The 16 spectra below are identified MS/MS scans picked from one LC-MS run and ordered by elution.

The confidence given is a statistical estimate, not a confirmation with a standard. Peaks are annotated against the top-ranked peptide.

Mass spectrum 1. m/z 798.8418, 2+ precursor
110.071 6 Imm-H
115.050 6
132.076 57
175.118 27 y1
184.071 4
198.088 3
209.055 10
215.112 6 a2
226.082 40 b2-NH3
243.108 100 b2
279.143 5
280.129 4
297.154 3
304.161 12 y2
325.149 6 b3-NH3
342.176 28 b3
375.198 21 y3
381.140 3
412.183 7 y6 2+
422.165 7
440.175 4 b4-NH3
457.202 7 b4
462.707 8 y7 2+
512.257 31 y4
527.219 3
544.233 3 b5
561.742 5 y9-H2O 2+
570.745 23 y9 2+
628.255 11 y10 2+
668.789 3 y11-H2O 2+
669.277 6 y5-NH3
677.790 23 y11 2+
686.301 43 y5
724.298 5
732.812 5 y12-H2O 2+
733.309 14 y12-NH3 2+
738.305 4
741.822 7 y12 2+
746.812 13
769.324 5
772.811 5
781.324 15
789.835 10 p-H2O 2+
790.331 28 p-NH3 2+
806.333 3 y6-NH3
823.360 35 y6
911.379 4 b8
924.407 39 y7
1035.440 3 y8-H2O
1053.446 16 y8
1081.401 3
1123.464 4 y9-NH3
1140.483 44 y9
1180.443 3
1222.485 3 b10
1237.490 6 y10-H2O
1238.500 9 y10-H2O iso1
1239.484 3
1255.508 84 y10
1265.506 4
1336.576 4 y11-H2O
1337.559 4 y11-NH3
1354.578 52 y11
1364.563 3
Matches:
- NQVDSETHC[+71.0371]HAER (probable, 90%)

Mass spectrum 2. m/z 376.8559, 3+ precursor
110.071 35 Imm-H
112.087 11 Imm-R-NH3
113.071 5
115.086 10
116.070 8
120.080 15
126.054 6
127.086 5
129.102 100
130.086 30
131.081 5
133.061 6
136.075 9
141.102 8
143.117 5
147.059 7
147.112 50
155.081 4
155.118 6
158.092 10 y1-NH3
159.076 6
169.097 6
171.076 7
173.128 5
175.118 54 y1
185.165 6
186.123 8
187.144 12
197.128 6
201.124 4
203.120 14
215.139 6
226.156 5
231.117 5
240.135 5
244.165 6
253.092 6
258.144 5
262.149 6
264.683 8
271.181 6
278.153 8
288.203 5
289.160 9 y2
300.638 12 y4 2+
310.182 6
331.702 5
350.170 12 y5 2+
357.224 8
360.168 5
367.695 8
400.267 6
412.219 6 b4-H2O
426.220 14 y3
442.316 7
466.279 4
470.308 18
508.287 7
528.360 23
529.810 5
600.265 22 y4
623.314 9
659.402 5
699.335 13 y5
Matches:
- QSTIVC[+71.0371]HNR (probable, 90%)

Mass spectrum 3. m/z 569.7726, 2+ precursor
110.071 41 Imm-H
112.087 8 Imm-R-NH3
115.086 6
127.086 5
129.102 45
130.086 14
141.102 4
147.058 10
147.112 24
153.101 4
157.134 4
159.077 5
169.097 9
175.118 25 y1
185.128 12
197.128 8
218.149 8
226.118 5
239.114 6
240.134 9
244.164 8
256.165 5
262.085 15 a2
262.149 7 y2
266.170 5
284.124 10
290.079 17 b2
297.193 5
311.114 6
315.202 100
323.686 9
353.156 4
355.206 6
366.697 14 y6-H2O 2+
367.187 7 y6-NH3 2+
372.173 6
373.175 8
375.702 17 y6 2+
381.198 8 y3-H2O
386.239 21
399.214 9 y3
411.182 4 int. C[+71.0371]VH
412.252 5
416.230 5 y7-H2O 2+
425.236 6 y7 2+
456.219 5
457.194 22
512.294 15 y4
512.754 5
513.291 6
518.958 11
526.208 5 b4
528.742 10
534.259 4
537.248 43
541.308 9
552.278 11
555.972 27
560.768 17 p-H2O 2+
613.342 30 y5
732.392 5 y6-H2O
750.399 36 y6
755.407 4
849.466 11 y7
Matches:
- DC[+71.0371]VHTLHSR (probable, 90%)

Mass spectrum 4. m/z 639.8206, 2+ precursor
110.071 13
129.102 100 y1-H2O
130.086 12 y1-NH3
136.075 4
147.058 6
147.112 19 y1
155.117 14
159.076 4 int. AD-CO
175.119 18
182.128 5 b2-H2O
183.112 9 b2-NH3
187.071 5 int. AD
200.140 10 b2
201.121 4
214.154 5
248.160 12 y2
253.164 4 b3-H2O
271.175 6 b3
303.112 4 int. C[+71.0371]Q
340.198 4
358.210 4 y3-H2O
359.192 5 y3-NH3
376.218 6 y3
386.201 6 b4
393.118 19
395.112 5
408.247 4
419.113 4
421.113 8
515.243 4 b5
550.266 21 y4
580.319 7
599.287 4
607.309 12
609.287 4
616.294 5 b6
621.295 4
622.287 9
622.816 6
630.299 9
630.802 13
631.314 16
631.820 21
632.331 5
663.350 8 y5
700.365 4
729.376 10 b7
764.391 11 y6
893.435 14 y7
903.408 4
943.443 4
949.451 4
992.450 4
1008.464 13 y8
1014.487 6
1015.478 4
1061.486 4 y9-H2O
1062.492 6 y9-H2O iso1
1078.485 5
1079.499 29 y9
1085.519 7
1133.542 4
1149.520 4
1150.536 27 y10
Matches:
- KAADETLC[+71.0371]QTK (probable, 90%)

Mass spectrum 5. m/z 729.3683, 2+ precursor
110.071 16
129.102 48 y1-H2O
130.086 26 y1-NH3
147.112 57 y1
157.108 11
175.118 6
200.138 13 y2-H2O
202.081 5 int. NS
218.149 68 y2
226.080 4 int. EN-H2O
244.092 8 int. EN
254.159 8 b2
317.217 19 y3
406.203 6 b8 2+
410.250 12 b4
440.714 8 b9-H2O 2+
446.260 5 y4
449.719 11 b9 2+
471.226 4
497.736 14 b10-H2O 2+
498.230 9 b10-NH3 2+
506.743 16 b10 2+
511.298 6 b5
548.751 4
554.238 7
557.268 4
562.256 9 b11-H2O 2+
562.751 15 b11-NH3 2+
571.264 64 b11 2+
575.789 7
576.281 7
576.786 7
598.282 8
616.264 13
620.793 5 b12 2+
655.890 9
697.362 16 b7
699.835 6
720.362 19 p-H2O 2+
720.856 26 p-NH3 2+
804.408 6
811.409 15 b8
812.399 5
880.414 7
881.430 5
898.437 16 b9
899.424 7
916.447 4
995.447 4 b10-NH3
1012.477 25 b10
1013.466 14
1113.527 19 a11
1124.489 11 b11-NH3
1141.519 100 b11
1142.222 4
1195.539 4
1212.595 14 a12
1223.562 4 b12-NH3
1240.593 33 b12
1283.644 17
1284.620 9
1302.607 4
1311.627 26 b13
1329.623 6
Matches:
- RPGVTGENSNEVAK (confident, 99%)
Calculated mass: 1456.7270 Da; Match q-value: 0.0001; Residues whose order the peaks leave open: R1-P2, G3-V4, G6-E7

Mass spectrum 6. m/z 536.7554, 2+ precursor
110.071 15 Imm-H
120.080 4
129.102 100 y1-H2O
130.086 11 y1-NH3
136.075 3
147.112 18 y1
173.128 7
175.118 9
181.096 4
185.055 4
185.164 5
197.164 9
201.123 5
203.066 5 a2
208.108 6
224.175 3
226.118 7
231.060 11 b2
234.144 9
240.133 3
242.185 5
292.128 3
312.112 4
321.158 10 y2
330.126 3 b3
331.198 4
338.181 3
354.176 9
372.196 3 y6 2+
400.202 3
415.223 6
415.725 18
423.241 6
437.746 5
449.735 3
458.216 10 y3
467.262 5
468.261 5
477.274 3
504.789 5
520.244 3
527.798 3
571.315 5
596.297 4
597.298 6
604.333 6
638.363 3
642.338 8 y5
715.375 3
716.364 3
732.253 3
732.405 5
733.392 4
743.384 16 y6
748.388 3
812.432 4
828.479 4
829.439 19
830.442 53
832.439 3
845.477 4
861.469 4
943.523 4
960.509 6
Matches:
- DDVTALHC[+71.0371]K (probable, 90%)

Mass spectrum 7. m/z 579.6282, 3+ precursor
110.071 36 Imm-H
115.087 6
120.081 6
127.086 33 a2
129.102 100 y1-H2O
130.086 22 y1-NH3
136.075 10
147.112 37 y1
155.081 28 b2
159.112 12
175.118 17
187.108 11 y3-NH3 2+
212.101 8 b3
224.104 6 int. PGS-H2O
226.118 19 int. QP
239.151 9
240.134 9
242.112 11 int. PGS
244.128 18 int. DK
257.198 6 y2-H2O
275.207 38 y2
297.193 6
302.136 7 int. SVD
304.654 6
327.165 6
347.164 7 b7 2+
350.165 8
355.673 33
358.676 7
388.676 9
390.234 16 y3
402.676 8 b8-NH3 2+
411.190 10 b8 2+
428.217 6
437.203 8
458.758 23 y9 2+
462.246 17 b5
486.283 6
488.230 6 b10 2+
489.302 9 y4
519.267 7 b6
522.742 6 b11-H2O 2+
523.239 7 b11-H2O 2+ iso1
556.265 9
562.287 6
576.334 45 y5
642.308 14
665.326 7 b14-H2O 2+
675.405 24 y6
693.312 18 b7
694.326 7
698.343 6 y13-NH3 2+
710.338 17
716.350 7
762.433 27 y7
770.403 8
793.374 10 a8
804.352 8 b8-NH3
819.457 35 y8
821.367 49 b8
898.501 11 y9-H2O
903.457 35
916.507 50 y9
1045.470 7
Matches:
- GPGLHGC[+71.0371]QPGSVSVDKK (probable, 90%)

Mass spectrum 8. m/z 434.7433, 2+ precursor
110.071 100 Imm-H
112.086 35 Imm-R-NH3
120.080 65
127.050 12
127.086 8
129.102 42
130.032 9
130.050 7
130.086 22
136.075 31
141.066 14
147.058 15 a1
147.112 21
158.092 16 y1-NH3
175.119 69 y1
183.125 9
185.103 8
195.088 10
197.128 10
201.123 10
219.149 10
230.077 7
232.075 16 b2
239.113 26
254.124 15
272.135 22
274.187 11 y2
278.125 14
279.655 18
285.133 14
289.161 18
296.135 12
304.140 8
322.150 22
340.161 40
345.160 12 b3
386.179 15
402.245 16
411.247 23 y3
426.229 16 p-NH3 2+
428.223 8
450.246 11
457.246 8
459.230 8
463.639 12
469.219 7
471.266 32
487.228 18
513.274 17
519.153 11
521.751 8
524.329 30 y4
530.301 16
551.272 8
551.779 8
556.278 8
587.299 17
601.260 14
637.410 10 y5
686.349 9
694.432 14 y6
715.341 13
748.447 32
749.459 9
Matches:
- C[+71.0371]GIIHVR (probable, 90%)

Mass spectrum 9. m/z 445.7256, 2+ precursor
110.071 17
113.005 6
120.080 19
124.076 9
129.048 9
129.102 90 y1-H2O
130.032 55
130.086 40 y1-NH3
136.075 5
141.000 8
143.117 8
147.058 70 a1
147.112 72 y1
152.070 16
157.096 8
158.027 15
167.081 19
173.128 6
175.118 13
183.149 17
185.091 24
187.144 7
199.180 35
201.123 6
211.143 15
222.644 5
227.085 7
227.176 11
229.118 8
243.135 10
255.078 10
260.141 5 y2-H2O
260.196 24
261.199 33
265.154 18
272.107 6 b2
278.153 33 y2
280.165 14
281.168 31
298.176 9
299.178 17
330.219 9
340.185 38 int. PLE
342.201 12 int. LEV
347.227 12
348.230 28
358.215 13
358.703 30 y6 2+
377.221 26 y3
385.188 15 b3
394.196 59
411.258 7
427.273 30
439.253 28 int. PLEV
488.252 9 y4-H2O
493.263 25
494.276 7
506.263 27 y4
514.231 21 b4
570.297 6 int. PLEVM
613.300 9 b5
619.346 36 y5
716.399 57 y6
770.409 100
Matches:
- C[+71.0371]PLEVMK (probable, 90%)

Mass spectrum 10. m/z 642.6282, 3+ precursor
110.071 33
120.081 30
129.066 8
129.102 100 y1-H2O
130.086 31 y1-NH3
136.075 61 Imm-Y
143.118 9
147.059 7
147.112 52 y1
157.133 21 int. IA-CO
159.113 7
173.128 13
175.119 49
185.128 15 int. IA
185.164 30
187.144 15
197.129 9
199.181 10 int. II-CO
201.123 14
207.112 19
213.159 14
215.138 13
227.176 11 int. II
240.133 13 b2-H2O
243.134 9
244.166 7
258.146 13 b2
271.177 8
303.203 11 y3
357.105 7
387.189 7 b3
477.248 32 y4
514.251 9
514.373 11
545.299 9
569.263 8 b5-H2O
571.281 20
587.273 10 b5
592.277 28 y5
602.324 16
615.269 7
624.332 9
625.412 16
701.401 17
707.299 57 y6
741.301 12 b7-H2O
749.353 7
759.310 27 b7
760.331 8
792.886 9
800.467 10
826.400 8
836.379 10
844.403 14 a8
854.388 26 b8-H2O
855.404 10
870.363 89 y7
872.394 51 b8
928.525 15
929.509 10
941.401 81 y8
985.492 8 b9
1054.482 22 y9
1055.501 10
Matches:
- EKEAEDGIIAYDDC[+71.0371]GVK (probable, 90%)
Further peaks fit a co-eluting peptide: VLEDGKQQVQVVGLQER, charge 3, m/z 642.35; its peaks: y1 = 175.12, b2 = 213.16, b5 = 514.25, y4 = 545.30, y5 = 602.32, y8 = 928.53

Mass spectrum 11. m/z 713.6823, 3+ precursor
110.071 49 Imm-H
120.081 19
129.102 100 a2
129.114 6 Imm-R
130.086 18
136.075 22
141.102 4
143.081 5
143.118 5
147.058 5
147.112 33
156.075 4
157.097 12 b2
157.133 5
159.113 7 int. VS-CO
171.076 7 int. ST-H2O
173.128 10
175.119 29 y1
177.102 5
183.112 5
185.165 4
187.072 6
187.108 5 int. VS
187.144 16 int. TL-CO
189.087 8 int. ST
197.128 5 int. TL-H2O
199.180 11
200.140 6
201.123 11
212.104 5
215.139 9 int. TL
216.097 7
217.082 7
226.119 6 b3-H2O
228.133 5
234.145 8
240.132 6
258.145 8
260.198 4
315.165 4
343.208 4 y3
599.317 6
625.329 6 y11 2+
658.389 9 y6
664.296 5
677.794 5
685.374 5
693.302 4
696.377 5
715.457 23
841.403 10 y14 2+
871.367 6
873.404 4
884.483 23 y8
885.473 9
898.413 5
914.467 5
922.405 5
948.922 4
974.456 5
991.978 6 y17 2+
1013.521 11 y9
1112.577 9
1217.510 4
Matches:
- GVSTLC[+71.0371]EEHVEPETTLPAR (probable, 90%)

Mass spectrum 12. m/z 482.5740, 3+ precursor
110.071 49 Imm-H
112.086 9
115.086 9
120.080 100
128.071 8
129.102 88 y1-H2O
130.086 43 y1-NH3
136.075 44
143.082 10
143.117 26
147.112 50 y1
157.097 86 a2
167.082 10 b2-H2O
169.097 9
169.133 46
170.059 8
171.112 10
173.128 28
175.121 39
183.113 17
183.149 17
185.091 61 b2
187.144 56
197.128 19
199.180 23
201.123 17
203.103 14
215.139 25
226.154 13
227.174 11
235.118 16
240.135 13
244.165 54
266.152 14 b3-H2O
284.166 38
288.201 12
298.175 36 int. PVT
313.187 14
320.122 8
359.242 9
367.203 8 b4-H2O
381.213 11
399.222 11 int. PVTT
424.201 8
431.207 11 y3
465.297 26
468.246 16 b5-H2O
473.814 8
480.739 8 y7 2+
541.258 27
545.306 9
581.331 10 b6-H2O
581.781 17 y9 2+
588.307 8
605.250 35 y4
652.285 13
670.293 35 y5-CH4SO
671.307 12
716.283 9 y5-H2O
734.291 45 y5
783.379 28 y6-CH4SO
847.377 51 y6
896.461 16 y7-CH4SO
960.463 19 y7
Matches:
- SPVTTLLEC[+71.0371]M[+15.9949]HK (probable, 90%)

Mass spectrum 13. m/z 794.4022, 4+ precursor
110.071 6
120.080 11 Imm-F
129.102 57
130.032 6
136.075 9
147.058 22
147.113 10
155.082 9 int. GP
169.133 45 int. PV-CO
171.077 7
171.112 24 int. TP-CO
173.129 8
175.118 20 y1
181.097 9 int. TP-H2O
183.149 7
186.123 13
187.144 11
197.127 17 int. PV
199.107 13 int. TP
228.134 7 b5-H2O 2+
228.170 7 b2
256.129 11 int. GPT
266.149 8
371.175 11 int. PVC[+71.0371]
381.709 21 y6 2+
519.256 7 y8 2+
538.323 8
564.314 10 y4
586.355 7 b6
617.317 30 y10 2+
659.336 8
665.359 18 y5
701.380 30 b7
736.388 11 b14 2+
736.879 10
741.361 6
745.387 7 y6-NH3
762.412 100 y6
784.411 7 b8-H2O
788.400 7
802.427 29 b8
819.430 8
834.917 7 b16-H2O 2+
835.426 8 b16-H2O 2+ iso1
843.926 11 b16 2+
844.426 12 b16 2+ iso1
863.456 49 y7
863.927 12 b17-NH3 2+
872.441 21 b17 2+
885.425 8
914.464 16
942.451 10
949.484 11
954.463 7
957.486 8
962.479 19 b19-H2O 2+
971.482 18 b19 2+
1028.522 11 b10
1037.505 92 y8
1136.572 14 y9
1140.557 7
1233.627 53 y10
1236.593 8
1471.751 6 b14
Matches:
- KVSGTLDTPEKTVDSQGPTPVC[+71.0371]TPTFLER (probable, 90%)

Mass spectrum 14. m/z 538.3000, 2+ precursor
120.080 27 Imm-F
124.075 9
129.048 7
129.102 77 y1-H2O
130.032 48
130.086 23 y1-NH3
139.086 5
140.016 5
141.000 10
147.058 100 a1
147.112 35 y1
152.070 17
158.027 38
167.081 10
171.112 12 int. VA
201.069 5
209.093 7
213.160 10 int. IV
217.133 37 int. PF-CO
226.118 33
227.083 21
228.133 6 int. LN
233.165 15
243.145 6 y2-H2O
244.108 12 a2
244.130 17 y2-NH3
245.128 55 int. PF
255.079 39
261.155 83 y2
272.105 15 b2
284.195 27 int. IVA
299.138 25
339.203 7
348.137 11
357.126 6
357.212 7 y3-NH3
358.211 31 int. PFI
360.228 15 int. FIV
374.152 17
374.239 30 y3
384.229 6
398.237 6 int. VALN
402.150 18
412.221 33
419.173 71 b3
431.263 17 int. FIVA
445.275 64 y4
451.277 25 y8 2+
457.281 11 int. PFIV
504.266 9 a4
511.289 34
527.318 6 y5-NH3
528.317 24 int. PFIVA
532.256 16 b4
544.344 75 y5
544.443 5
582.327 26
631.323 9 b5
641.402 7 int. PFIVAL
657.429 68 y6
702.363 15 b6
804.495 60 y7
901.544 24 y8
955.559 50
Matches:
- C[+71.0371]PFIVALNK (probable, 90%)

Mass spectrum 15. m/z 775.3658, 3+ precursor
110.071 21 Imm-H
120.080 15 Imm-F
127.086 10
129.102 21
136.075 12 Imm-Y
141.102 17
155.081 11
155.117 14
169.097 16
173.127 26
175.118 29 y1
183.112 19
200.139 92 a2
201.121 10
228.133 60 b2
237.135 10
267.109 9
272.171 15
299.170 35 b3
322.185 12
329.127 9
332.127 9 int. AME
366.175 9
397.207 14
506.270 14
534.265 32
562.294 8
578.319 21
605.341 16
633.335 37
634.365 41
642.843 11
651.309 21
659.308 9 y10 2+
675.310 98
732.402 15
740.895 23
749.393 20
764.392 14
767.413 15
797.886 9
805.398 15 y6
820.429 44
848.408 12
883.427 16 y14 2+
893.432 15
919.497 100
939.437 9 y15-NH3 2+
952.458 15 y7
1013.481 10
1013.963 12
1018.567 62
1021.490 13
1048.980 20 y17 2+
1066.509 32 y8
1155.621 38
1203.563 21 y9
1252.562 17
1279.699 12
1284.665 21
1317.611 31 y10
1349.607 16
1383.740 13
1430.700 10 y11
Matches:
- NLAMEATYINHNFSQQC[+71.0371]LR (probable, 90%)

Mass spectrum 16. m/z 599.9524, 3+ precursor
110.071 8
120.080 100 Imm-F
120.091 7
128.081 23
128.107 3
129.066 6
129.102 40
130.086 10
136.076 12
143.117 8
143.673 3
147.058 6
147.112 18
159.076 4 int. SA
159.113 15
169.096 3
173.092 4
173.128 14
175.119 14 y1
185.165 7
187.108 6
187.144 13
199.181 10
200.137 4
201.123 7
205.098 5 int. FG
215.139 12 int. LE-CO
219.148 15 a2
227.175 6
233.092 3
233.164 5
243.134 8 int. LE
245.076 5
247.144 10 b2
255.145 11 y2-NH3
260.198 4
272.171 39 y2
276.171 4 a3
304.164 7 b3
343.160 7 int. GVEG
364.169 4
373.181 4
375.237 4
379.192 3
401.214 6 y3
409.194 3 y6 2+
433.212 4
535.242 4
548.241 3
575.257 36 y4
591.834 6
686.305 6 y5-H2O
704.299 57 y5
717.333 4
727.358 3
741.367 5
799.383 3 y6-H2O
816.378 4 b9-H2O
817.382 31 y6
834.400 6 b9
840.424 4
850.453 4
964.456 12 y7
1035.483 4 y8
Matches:
- VFGVEGSSAFLEC[+71.0371]EPR (probable, 90%)

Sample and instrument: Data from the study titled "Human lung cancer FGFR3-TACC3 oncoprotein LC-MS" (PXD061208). Sampled organism(s): Homo sapiens. The study looks for interaction partners that may mediate oncogenesis driven by the FGFR3-TACC3 fusion in lung cancer. FLAG immunoprecipitates from A549 cells expressing FGFR3 or one of two FGFR3-TACC3 fusion variants (FTS, FTL) were analysed by label-free quantitative proteomics. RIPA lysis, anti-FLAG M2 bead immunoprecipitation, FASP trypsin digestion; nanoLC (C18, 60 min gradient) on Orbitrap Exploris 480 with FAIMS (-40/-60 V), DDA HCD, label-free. The sample was digested using trypsin. The mass spectrometer used was Orbitrap Exploris 480, with HCD as the fragmentation method.